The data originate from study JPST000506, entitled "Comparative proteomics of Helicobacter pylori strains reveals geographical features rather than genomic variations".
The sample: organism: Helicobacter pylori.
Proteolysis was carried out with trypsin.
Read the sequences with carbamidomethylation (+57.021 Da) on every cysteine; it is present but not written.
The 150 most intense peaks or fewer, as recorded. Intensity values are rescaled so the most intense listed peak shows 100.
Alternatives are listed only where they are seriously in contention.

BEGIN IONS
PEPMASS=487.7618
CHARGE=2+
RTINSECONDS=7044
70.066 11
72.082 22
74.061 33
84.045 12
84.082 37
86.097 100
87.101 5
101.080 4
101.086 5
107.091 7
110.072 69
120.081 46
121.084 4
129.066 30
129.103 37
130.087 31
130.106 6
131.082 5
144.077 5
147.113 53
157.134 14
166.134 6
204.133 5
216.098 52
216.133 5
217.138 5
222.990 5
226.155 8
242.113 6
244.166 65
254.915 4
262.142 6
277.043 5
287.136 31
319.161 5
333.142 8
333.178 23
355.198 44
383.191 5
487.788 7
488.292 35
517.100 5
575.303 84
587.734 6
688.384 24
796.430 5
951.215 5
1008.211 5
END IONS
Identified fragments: y(1) = 147.113 | y(3) = 333.178 | y(5) = 575.303 | y(6) = 688.384 | b(2) = 216.098 | b(3) = 287.136 | y(1)-H2O = 129.103 | y(1)-NH3 = 130.087 | b(4)-NH3 = 383.191 | a(1) = 74.061 | imm. E-H2O = 84.045 | imm. K-NH3 = 84.082 | imm. L/I = 86.097 | imm. L/I 13C = 87.101 | y(1)-H2O 13C = 130.106
Proposed peptide: TNAILEGEK
Estimated confidence: 99%
Theoretical neutral mass: 973.5080 Da | Mass error: +1.0 ppm | Matched intensity: 53% | Bonds covered: 5 of 8 | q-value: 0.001 | From protein: Probable dual-specificity RNA methyltransferase RlmN (rlmN, A0AAW8XFA8) | Species: Helicobacter pylori | Stretches of unproven order: T1-N2, L5-E6, G7-E8